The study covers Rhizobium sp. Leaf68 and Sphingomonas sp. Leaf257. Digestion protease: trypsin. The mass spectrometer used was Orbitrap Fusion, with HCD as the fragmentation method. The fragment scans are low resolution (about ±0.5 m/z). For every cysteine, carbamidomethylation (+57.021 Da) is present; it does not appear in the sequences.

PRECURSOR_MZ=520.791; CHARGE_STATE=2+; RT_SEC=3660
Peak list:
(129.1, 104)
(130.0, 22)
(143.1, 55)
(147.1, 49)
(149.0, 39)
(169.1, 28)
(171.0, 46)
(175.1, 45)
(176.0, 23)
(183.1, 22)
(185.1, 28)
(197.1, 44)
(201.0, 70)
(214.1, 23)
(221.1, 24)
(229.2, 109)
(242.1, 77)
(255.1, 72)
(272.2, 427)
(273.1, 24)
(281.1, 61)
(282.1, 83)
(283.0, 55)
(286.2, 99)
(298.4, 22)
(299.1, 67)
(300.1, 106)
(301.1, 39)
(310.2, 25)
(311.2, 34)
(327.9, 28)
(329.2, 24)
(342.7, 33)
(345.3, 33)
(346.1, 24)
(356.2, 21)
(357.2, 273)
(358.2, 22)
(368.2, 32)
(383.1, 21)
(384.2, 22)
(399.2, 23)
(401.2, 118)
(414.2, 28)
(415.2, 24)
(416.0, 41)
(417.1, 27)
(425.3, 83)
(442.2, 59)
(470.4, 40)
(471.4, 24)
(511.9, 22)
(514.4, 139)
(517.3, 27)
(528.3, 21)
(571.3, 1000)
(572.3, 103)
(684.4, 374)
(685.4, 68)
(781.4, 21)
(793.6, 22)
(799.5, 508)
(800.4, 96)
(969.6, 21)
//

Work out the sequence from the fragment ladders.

The 2+ precursor at m/z 520.791 corresponds to a neutral mass of 1039.567 Da.

y series, reading in from the C-terminus, initial value water plus a proton (19.018):
y1 175.1: +156.1 = R
y2 272.2: +97.1 = P
y3 401.2: +129.0 = E
y4 514.4: +113.2 = L/I
y5 571.3: +56.9 = G
y6 684.4: +113.1 = L/I
y7 799.5: +115.1 = D
y9 969.6: +170.1 = a gap that may be A + V, or G + L/I (this step gives no order)
What remains between the final y ion and the whole peptide (MH+)? 71.0 = A

b ions read from the N-terminal end; the starting point is a proton (1.007):
b? 129.1: +128.1 = a gap that may be K/Q, or A + G (this step gives no order)
b? 242.1: +113.0 = L/I
b? 357.2: +115.1 = D
b? 470.4: +113.2 = L/I

Given the precursor mass, the b ion at 129.1 and the y ion at 969.6 break bonds that are 57.1 apart: G

Peptide matched to the spectrum: AGIDLGLEPR, computed mass 1039.566 Da. These steps cannot tell L from I.

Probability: 99%
Matched peaks: 129.1 is b2; 175.1 is y1; 214.1 is a3; 242.1 is b3; 255.1 is y2-NH3; 272.2 is y2; 286.2 is y5++; 329.2 is a4; 342.7 is y6++; 357.2 is b4; 358.2 is b4 M+1; 384.2 is y3-NH3; 401.2 is y3; 470.4 is b5; 514.4 is y4; 571.3 is y5; 572.3 is y5 M+1; 684.4 is y6; 685.4 is y6 M+1; 781.4 is y7-H2O; 799.5 is y7; 800.4 is y7 M+1; 969.6 is y9